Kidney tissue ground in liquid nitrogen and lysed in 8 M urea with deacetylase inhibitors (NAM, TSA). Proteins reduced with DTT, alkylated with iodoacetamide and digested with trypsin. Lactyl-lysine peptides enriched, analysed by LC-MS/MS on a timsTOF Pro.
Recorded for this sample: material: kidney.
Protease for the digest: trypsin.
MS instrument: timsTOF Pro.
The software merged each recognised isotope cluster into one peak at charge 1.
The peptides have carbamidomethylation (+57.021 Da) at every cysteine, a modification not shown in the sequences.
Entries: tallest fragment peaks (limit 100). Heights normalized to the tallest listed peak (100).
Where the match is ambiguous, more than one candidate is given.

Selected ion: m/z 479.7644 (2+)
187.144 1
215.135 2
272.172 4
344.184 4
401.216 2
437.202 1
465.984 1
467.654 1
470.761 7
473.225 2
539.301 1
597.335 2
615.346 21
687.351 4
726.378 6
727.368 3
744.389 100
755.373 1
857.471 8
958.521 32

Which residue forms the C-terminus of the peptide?
Arginine, i.e. R.

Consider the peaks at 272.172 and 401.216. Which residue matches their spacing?
The interval measures 129.044 and matches glutamate (E), residue mass 129.043.

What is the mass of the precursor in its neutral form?
Result 957.514 Da; calc: (m/z − 1.00728) × 2.

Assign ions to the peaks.
y5 = 744.389 | precursor = 958.521 | y4 = 615.346 | y6 = 857.471 | precursor-18^2+ = 470.761 | y5-18 = 726.378 | b3 = 344.184 | b5 = 687.351 | y2 = 272.172 | y5-17 = 727.368 | b2 = 215.135 | EK(+86.04)E internal = 473.225 | y3 = 401.216 | y4-18 = 597.335 | a2 = 187.144

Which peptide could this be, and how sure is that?
TLEK(+86.04)EPR, probability 90%